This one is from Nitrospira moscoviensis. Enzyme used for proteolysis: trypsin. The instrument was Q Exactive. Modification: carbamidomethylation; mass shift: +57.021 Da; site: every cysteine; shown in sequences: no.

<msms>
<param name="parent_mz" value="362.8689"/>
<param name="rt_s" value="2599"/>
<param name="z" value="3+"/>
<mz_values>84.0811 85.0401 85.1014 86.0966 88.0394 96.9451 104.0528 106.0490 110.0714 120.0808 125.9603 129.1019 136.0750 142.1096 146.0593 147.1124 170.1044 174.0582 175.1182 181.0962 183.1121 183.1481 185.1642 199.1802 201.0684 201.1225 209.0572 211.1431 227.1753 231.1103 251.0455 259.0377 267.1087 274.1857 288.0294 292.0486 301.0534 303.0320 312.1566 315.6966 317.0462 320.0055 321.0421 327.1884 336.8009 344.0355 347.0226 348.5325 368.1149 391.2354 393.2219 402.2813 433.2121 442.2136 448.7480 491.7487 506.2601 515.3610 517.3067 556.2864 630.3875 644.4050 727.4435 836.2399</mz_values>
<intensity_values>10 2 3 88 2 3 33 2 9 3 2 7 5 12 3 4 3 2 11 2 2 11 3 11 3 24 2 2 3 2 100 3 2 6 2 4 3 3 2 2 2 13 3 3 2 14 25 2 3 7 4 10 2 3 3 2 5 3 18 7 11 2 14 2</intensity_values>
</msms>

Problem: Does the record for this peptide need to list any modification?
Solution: No, nothing to report.

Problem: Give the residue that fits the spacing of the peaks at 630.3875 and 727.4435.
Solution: The gap is 97.0560, which matches proline (P), residue mass 97.0528.

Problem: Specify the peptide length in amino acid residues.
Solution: It has 9 residues.

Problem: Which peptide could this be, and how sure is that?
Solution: MDLPLDKVR (99%)

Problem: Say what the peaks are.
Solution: [(175.12, "y1"), (274.19, "y2"), (402.28, "y3"), (517.31, "y4"), (630.39, "y5"), (315.70, "y5^2+"), (727.44, "y6"), (84.08, "immonium K-NH3"), (86.10, "immonium L/I"), (88.04, "immonium D"), (104.05, "immonium M")]